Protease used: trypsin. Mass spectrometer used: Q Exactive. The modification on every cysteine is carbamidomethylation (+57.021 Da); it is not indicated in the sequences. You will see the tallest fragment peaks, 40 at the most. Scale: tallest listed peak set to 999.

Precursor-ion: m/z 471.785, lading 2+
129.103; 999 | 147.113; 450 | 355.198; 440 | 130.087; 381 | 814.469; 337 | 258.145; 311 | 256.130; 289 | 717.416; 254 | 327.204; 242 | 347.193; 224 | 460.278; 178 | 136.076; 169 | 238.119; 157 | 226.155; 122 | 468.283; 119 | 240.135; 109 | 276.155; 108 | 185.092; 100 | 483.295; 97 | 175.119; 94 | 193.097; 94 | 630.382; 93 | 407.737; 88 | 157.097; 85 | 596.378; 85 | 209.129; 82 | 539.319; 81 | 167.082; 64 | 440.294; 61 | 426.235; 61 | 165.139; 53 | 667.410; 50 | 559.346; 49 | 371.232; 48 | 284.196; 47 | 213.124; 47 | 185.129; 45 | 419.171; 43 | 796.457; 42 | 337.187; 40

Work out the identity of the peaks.
129.103 = y(1)-H2O | 147.113 = y(1) | 355.198 = int. PSAV | 130.087 = y(1)-NH3 | 814.469 = y(8) | 258.145 = y(2)-H2O | 256.130 = int. PSA | 717.416 = y(7) | 347.193 = y(3) | 460.278 = y(4) | 238.119 = int. PSA-H2O | 226.155 = b(2) | 468.283 = int. PSAVI | 276.155 = y(2) | 185.092 = int. PS | 483.295 = b(5) | 630.382 = y(6) | 407.737 = y(8)++ | 157.097 = int. PS-CO | 596.378 = b(6) | 209.129 = b(2)-NH3 | 539.319 = int. PSAVIA | 167.082 = int. PS-H2O | 667.410 = b(7) | 559.346 = y(5) | 371.232 = int. SAVI | 284.196 = int. AVI | 185.129 = int. IA | 796.457 = b(8)

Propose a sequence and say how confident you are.
KPSAVIAEK, probability 99%

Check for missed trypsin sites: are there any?
No missed cleavages.